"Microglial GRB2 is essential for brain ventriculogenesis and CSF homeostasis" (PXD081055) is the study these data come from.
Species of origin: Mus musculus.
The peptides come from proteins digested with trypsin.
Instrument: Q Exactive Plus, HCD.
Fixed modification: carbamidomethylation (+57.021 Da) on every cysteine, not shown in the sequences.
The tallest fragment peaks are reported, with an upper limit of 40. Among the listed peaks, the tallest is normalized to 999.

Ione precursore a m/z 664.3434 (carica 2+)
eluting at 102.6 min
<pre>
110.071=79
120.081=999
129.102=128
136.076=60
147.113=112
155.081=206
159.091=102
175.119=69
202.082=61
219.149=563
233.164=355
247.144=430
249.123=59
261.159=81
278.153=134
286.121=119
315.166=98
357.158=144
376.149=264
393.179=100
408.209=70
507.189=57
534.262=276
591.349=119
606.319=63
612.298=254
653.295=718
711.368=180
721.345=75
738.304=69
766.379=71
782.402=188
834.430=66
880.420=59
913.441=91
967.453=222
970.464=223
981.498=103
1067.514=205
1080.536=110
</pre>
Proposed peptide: FLPGMAVGFSSSK (90%)
Mods: none; Molecular formula: C61H94N14O17S; Mass error: +6.0 ppm; Intensity explained: 49%; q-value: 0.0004; Species: Mus musculus; Observed mass: 1326.672 Da; Order not shown by the fragments: F1-L2, G8-F9
Peaks accounted for: Imm-F = 120.081; y1-18 = 129.102; y1 = 147.113; internal PG = 155.081; a2 = 233.164; b2 = 261.159; internal PGM = 286.121; internal PGMA = 357.158; y4 = 408.209; y11^2+ = 534.262; y6 = 612.298; y7 = 711.368; y8 = 782.402; y9 = 913.441; y10 = 970.464; y11 = 1067.514